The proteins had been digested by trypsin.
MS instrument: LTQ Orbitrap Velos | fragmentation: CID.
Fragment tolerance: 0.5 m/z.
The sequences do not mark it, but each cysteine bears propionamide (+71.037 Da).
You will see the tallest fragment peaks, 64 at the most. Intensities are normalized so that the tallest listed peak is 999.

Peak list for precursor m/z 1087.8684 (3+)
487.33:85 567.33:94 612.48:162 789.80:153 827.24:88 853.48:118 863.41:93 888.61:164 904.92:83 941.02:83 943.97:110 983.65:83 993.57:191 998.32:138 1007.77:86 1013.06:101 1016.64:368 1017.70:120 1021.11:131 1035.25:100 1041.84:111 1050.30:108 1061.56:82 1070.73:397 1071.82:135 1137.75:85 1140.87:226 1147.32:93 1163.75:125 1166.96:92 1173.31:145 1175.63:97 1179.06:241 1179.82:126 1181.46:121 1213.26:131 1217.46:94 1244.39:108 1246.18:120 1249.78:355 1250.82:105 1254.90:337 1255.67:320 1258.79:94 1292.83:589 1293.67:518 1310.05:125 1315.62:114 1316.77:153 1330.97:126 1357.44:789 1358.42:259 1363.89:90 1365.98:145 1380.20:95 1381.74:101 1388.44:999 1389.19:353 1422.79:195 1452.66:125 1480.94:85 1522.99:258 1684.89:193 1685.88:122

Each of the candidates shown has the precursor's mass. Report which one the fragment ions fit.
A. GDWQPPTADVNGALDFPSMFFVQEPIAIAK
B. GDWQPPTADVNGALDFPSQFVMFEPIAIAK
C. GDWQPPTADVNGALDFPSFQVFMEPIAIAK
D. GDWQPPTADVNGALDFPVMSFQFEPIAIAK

(D)
b and y ion matches: 13 for A, 14 for B, 13 for C and 18 for D.

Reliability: 0.99
Peak assignments: 612.48 [y6+], 888.61 [y8+], 1016.64 [y9+], 1163.75 [y10+], 1381.74 [y12+], 1480.94 [y13+], 1388.44 [y26++], 1452.66 [y27++], 487.33 [b4+], 853.48 [b8+], 1181.46 [b11+], 1422.79 [b14+], 1684.89 [b16+], 941.02 [b18++], 1050.30 [b20++], 1522.99 [b28++], 567.33 [b5-NH3+], 1316.77 [b24-H2O++], 1017.70 [y9+ iso1], 1685.88 [b16+ iso1]